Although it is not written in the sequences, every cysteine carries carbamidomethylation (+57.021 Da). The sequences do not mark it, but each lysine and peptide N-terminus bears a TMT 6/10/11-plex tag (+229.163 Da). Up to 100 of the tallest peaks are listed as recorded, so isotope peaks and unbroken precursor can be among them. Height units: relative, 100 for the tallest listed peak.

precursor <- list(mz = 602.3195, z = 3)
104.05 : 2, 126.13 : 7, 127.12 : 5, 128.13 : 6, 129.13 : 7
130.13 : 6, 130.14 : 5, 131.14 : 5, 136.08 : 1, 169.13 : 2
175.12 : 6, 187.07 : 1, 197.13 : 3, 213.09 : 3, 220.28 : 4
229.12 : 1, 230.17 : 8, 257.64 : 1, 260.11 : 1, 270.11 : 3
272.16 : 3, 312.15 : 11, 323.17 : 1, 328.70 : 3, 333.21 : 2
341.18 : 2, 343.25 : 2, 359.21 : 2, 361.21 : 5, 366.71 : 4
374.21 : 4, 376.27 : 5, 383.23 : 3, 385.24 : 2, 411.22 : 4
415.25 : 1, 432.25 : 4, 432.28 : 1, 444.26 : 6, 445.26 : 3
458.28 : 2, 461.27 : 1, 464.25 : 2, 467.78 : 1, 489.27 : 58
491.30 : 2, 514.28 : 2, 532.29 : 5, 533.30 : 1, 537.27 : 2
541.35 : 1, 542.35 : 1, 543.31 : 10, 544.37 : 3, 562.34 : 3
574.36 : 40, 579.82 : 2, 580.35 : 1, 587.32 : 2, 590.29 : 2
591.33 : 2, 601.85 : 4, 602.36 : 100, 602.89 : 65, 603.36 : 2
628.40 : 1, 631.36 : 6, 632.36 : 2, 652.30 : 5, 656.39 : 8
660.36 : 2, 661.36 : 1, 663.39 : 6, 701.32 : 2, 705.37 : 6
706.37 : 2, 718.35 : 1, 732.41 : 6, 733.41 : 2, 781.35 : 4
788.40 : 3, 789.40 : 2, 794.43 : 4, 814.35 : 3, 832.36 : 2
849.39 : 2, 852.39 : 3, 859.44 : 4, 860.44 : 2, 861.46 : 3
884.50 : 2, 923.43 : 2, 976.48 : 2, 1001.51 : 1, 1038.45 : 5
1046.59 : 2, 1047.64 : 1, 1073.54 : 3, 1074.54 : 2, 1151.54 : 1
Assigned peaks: y1 at 175.12, y4 at 444.26, y5 at 591.33, y6 at 705.37, y8 at 861.46, y9 at 976.48, y10 at 1073.54, y10++ at 537.27, b3 at 532.29, b4 at 631.36, b5 at 732.41, b8 at 1001.51, b3-H2O at 514.28, a4 at 603.36, cleaved tag at 230.17, reporter at 126.13, reporter at 127.12, reporter at 128.13, reporter at 129.13, reporter at 130.13, reporter at 130.14, reporter at 131.14, y4 M+1 at 445.26, b3 M+1 at 533.30, b4 M+1 at 632.36, y6 M+1 at 706.37, b5 M+1 at 733.41, y10 M+1 at 1074.54
Candidate: SQSVTPDGVNFPATR (fairly confident)
Mods: only the fixed ones
Molecular formula: C75[13C]4H126N21[15N]O26
Precursor mass error: +2.7 ppm
Explained intensity: 20%
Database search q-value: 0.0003
Measured neutral mass: 1803.937 Da
Order taken from the database: S1-S3, P12-T14

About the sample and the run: Species of origin: Oceanidesulfovibrio marinus. The sample: run type: fraction series; strain: CS1; material: cells. The digest was prepared with trypsin. Fragment spectra were generated by HCD and measured on Q Exactive Plus.